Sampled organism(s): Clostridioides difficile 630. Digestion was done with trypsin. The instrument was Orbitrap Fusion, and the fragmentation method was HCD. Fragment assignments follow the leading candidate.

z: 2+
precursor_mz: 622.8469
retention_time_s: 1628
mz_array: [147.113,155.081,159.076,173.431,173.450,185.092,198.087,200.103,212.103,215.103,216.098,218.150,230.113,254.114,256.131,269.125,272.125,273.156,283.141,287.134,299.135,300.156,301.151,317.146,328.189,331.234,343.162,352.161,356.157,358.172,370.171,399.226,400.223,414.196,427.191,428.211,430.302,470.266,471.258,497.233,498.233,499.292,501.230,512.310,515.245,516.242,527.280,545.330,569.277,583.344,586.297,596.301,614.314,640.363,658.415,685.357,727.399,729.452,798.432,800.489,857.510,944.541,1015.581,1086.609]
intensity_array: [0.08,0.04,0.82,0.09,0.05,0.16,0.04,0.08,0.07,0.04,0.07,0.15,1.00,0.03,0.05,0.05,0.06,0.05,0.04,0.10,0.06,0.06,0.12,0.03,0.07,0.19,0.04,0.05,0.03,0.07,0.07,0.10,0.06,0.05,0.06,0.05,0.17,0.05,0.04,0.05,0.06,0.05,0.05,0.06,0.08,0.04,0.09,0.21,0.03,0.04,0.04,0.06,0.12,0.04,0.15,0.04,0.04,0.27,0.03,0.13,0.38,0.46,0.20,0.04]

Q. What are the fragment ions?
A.
y1: 147.11
b2: 159.08
int. ASG-H2O: 198.09
int. GAA: 200.10
b3-H2O: 212.10
int. DV: 215.10
int. ASG: 216.10
y2: 218.15
b3: 230.11
a4: 273.16
b4-H2O: 283.14
int. GAAS: 287.13
int. AID: 300.16
b4: 301.15
int. IDV: 328.19
y3: 331.23
b5-H2O: 370.17
int. AIDV: 399.23
b6-H2O: 427.19
y4: 430.30
b7-H2O: 498.23
y11-H2O 2+: 499.29
b7: 516.24
y5: 545.33
y6: 658.42
y7: 729.45
y8: 800.49
y9: 857.51
y10: 944.54
y11: 1015.58
y12: 1086.61

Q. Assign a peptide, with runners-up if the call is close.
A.
* TGAASGAAIDVLAK - very strong